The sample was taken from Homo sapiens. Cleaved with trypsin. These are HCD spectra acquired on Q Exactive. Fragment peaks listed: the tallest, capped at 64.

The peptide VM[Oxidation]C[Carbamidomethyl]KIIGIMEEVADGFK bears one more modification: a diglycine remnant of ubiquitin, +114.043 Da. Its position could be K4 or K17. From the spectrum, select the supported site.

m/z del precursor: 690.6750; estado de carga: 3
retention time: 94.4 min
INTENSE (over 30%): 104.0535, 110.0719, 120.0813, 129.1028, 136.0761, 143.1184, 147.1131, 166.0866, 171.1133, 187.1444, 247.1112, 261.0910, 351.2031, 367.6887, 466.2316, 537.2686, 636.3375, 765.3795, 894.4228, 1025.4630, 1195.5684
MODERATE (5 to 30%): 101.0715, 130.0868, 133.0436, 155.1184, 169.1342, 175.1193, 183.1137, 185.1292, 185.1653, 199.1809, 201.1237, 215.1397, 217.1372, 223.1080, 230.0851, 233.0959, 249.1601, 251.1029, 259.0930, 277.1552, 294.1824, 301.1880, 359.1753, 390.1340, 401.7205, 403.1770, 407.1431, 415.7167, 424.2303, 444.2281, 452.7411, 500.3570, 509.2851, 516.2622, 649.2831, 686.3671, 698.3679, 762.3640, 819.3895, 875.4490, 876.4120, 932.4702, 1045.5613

The modification is placed on K4, which gives VM[Oxidation]C[Carbamidomethyl]K[GG]IIGIMEEVADGFK. Agreement with y3 at 351.2031, y8 at 894.4228 and y9 at 1025.4630 is found for K4 but not for K17.

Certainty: 99%
Matched peaks: M immonium 104.0535 | F immonium 120.0813 | y1-18 129.1028 | y1-17 130.0868 | C(cam) immonium 133.0436 | int(IG-28) 143.1184 | y1 147.1131 | int(IG) 171.1133 | b2-64 183.1137 | int(ME-28) 233.0959 | b2 247.1112 | int(EE) 259.0930 | int(ME) 261.0910 | y2-17 277.1552 | y2 294.1824 | y3 351.2031 | int(MEE) 390.1340 | int(C[Carbamidomethyl]K[GG]) 403.1770 | b3 407.1431 | y4 466.2316 | int(C[Carbamidomethyl]K[GG]I) 516.2622 | y5 537.2686 | y6 636.3375 | b4 649.2831 | b5-64 698.3679 | b5 762.3640 | y7 765.3795 | b6 875.4490 | y8-18 876.4120 | y8 894.4228 | b7 932.4702 | y9 1025.4630 | b8 1045.5613 | y11 1195.5684